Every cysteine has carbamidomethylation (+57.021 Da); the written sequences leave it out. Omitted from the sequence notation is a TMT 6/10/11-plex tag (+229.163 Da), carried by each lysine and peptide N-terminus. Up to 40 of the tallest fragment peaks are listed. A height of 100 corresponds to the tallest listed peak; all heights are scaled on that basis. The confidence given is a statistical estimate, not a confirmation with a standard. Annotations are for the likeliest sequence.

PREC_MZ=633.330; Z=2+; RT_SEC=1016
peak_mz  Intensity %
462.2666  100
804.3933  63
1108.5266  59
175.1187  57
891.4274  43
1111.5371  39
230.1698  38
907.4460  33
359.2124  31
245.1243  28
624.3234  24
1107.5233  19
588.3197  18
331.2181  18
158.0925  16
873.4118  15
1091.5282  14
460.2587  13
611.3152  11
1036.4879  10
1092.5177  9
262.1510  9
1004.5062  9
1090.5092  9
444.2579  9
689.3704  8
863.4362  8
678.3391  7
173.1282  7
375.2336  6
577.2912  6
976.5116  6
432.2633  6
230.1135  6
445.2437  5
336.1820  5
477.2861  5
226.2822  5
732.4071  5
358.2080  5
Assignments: 175.1187 y1, 262.1510 y2, 375.2336 y3, 462.2666 y4, 577.2912 y5, 678.3391 y6, 907.4460 y8, 359.2124 b1, 460.2587 b2, 588.3197 b3, 689.3704 b4, 804.3933 b5, 891.4274 b6, 1004.5062 b7, 1091.5282 b8, 158.0925 y1-NH3, 245.1243 y2-NH3, 358.2080 y3-NH3, 444.2579 y4-H2O, 445.2437 y4-NH3, 873.4118 b6-H2O, 331.2181 a1, 432.2633 a2, 976.5116 a7, 624.3234 prec-H2O 2+, 230.1135 int(TQ), 230.1698 whole tag
Assignment: ETQTDSISR - 0.99
Calculated monoisotopic mass: 1264.6462 Da | Backbone bonds with an ion: 8 of 8 | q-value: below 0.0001 | Precursor neutral mass: 1264.645 Da | Order not fixed by the main ion series: none

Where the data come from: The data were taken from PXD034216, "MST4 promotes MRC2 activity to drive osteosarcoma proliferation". Biological source: Homo sapiens. Recorded for this sample: strain: SaOS-2; material: osteosarcoma cells; tmt mix: MST4 overexpression and empty vector control, three replicates each. Digested with trypsin. Instrument = Orbitrap Fusion; fragmentation = HCD.